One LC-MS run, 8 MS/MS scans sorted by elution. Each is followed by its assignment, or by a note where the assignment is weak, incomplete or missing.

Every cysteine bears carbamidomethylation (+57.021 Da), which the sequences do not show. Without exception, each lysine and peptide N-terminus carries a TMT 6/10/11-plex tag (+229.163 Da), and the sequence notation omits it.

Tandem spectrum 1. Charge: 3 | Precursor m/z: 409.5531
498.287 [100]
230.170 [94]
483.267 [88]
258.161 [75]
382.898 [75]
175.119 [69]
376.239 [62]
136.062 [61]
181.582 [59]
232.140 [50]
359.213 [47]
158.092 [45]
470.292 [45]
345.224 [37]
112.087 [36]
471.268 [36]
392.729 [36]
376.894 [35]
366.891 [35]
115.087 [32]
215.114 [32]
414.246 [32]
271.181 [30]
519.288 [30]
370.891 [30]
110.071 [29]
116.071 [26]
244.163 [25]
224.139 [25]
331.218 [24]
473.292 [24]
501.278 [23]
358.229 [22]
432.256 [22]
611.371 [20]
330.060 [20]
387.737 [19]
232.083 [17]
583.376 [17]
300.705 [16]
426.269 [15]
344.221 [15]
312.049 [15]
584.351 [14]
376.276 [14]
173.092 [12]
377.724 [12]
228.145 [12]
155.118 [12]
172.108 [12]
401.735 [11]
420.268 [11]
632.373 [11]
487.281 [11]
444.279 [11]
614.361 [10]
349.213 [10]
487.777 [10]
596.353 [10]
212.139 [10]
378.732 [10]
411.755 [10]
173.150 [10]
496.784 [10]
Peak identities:
- 175.119: y1
- 232.140: y2
- 345.224: y3
- 432.256: y4
- 359.213: b1
- 258.161: b2^2
- 158.092: y1-17
- 215.114: y2-17
- 414.246: y4-18
- 501.278: y5-98
- 614.361: y6-98
- 498.287: b2-17
- 611.371: b3-17
- 349.213: b4-98^2
- 392.729: b5-98^2
- 331.218: a1
- 376.894: precursor-98^3
- 112.087: immonium R-17
- 230.170: whole tag
Proposed sequence: ERLS(ph)SLGR
Certainty: 0.80
Lower-ranked matches: ERLSS(ph)LGR - 0.15
Precursor neutral mass: 1225.637 Da

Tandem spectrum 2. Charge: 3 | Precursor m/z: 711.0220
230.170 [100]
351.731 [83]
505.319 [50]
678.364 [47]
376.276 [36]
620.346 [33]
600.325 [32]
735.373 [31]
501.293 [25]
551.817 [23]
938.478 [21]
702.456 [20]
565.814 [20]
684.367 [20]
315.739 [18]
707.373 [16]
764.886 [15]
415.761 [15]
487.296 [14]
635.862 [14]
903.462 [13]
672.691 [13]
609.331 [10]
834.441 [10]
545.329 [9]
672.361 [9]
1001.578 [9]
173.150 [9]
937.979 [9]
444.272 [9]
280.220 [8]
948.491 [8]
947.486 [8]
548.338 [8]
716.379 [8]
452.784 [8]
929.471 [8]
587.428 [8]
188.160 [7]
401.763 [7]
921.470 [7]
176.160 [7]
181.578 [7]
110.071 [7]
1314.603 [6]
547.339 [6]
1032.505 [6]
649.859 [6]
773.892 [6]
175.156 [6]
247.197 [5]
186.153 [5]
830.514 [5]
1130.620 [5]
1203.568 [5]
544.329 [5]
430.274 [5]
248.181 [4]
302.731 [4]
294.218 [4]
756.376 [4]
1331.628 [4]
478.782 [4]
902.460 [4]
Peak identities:
- 376.276: y1
- 505.319: y2
- 620.346: y3
- 735.373: y4
- 834.441: y5
- 587.428: b1
- 294.218: b1^2
- 702.456: b2
- 351.731: b2^2
- 830.514: b3
- 415.761: b3^2
- 444.272: b4^2
- 1001.578: b5
- 501.293: b5^2
- 1130.620: b6
- 565.814: b6^2
- 903.462: y6-98
- 1032.505: y7-98
- 1203.568: y9-98
- 1331.628: y10-98
- 600.325: b7-98^2
- 649.859: b8-98^2
- 707.373: b9-98^2
- 764.886: b10-98^2
- 678.364: precursor-98^3
- 230.170: whole tag
Proposed sequence: KDQGNES(ph)VDDEK
Certainty: 0.99
Backbone bonds with an ion: 11 of 11; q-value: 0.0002; Precursor neutral mass: 2130.044 Da

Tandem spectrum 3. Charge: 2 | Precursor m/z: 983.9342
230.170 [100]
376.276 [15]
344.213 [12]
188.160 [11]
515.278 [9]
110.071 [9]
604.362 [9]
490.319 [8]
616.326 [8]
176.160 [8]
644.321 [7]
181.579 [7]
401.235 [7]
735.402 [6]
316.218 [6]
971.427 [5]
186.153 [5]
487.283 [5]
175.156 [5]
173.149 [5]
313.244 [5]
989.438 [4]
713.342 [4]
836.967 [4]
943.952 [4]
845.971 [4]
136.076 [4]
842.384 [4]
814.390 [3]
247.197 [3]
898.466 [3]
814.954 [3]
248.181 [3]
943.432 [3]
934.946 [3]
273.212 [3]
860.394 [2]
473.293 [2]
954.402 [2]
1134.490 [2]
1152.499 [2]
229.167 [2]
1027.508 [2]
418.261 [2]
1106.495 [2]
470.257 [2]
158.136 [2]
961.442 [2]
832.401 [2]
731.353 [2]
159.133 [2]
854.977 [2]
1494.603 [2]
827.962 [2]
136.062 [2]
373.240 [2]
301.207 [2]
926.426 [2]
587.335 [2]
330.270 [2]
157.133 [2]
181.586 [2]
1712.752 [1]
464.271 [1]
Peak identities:
- 376.276: y1
- 490.319: y2
- 604.362: y3
- 735.402: y4
- 898.466: y5
- 1027.508: y6
- 344.213: b1
- 401.235: b2
- 515.278: b3
- 644.321: b4
- 473.293: y2-17
- 587.335: y3-17
- 713.342: b5-98
- 842.384: b6-98
- 971.427: b7-98
- 1134.490: b8-98
- 316.218: a1
- 373.240: a2
- 487.283: a3
- 616.326: a4
- 934.946: precursor-98^2
- 136.076: immonium Y
- 230.170: whole tag
Proposed sequence: NGNES(ph)EEYMNNK
Certainty: 0.95
Lower-ranked matches: NGNESEEY(ph)MNNK - 0.05
Backbone bonds with an ion: 10 of 11; Precursor neutral mass: 1965.854 Da

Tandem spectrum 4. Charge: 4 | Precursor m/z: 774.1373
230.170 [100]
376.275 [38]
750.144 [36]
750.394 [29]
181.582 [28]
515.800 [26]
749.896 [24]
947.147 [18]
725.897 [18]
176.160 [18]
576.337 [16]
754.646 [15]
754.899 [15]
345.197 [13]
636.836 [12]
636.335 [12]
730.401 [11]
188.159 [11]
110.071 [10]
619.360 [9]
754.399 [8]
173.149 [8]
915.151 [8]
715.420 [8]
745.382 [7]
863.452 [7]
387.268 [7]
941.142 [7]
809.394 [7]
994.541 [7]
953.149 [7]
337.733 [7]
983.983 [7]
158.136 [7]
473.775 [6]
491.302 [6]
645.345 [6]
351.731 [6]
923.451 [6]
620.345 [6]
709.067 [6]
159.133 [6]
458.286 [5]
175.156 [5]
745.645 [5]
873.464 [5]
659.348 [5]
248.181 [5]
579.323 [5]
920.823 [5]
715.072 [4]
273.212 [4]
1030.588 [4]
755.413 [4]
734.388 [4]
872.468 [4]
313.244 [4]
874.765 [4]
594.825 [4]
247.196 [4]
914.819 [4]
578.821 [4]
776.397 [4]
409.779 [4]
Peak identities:
- 376.275: y1
- 491.302: y2
- 620.345: y3
- 576.337: y6^2
- 345.197: b1
- 351.731: b2^2
- 458.286: b4^2
- 1030.588: b5
- 515.800: b5^2
- 578.821: b7-98^2
- 636.335: b8-98^2
- 230.170: whole tag
- 579.323: b7-98^2 13C
- 636.836: b8-98^2 13C
Proposed sequence: DKVNDGS(ph)DSEELDSSKEDK
Certainty: 0.95
Lower-ranked matches: DKVNDGSDS(ph)EELDSSKEDK - 0.05
Backbone bonds with an ion: 8 of 18; Precursor neutral mass: 3092.520 Da

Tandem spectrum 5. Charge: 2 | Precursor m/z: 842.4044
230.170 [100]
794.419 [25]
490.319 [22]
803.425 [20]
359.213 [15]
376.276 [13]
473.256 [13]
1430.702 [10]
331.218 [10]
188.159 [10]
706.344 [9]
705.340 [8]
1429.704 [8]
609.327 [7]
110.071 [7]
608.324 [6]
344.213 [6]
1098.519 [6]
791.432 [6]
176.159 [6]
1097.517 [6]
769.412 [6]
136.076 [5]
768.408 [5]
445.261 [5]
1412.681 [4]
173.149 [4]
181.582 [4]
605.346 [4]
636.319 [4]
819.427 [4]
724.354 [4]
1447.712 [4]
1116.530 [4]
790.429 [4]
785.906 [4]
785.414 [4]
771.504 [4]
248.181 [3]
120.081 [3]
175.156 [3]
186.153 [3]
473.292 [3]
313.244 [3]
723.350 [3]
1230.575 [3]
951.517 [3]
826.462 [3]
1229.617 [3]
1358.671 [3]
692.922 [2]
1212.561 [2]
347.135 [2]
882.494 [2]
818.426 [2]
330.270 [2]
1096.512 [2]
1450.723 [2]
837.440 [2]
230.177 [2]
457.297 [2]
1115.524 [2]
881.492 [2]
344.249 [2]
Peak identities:
- 376.276: y1
- 490.319: y2
- 605.346: y3
- 768.408: y4
- 881.492: y5
- 359.213: b1
- 473.256: b2
- 636.319: b3
- 473.292: y2-17
- 705.340: b4-98
- 818.426: b5-98
- 1096.512: b7-98
- 331.218: a1
- 445.261: a2
- 608.324: a3
- 136.076: immonium Y
- 230.170: whole tag
Proposed sequence: ENYS(ph)IYDNK
Certainty: 0.99
Backbone bonds with an ion: 8 of 8; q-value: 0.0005; Precursor neutral mass: 1682.794 Da

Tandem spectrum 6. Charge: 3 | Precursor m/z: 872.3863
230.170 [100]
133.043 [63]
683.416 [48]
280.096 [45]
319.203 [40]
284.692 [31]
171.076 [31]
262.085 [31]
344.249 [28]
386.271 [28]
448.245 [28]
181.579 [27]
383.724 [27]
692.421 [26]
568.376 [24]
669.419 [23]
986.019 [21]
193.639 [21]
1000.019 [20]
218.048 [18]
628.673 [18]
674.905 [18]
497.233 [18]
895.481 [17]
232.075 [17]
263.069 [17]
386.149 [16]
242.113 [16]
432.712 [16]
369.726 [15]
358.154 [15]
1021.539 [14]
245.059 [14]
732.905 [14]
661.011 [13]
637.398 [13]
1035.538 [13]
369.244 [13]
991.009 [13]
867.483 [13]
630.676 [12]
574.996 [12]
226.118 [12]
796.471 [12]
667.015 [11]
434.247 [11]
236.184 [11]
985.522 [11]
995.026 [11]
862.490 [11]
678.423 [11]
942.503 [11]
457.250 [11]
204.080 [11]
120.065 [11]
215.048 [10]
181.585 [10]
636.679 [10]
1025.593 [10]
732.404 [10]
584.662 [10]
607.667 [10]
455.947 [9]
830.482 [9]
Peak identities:
- 120.065: y1
- 280.096: y2
- 386.271: b1
- 193.639: b1^2
- 262.085: y2-18
- 568.376: b3-98
- 284.692: b3-98^2
- 432.712: b5-98^2
- 497.233: b6-98^2
- 732.404: b8-98^2
- 133.043: immonium C(cam)
- 230.170: whole tag
- 732.905: b8-98^2 13C
Proposed sequence: RLS(ph)S(ph)EEIKPAGCCSAACT
Certainty: 0.70
Lower-ranked matches: RLS(ph)SEEIKPAGCCS(ph)AACT - 0.15
Precursor neutral mass: 2614.137 Da

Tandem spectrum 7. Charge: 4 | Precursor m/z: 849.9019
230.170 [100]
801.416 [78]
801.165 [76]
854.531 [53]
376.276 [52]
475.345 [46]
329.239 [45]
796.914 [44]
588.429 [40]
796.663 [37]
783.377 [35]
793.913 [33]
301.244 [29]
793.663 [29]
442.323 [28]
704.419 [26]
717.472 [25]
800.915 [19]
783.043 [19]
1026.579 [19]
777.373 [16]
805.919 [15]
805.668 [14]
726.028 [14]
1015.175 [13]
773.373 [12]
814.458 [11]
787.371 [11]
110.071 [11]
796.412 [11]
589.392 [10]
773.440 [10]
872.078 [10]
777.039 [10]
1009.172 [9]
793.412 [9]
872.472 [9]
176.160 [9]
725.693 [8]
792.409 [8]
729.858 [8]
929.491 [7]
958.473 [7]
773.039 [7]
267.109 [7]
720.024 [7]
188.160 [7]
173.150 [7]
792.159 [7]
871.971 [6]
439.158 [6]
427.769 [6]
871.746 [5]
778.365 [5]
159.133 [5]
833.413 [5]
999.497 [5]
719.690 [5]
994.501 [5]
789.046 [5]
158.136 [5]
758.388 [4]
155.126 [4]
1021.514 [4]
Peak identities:
- 376.276: y1
- 475.345: y2
- 588.429: y3
- 717.472: y4
- 854.531: y5
- 427.769: y5^2
- 1026.579: y7
- 814.458: y10^2
- 871.971: y11^2
- 929.491: y12^2
- 329.239: b1
- 442.323: b2
- 589.392: b3
- 704.419: b4
- 773.440: b5-98
- 301.244: a1
- 439.158: GDHE internal
- 110.071: immonium H
- 230.170: whole tag
- 872.472: y11^2 13C
Proposed sequence: VLFDS(ph)S(ph)SEREDDEKDGDHEIVK
Certainty: 0.40
Lower-ranked matches: VLFDS(ph)SS(ph)EREDDEKDGDHEIVK - 0.40; VLFDSS(ph)S(ph)EREDDEKDGDHEIVK - 0.15
Precursor neutral mass: 3395.578 Da

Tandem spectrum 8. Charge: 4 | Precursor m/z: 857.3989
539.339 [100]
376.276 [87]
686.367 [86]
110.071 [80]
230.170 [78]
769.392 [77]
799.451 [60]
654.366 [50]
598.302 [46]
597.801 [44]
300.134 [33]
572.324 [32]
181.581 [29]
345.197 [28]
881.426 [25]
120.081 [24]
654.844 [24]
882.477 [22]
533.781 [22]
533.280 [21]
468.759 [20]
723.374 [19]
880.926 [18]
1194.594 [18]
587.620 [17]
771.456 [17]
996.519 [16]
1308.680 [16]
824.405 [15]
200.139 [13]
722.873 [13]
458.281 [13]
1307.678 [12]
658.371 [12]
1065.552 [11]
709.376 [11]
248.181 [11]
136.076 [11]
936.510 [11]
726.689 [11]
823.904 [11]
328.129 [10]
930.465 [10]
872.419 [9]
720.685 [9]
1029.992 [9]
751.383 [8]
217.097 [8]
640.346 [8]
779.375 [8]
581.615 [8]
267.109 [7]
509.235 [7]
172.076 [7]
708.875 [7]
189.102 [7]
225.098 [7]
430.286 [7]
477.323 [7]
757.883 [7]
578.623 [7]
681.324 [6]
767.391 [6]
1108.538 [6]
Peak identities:
- 376.276: y1
- 539.339: y2
- 654.366: y3
- 769.392: y4
- 882.477: y5
- 996.519: y6
- 345.197: b1
- 458.281: b2
- 572.324: b3
- 686.367: b4
- 799.451: b5
- 936.510: b6
- 468.759: b6^2
- 1065.552: b7
- 533.280: b7^2
- 1194.594: b8
- 597.801: b8^2
- 1307.678: b9
- 722.873: b10^2
- 751.383: y4-18
- 1108.538: y7-17
- 430.286: a2
- 658.371: a4
- 771.456: a5
- 267.109: HE internal
- 509.235: IHEE internal
- 110.071: immonium H
- 120.081: immonium F
- 136.076: immonium Y
- 230.170: whole tag
- 533.781: b7^2 13C
- 598.302: b8^2 13C
- 723.374: b10^2 13C
- 1308.680: b9 13C
Proposed sequence: DINNIHEEIHS(ph)NNVESFENLDDYK
Certainty: 0.55
Lower-ranked matches: DINNIHEEIHSNNVES(ph)FENLDDYK - 0.40
Precursor neutral mass: 3425.566 Da

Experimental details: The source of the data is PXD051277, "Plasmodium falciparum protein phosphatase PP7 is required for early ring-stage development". In terms of species, the sample is from Plasmodium falciparum 3D7. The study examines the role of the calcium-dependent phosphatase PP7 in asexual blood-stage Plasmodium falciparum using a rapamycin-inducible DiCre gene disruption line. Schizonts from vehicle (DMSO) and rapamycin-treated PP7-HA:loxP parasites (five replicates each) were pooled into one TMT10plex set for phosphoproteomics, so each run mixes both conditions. The digestion used trypsin. Instrument: Orbitrap Eclipse, HCD.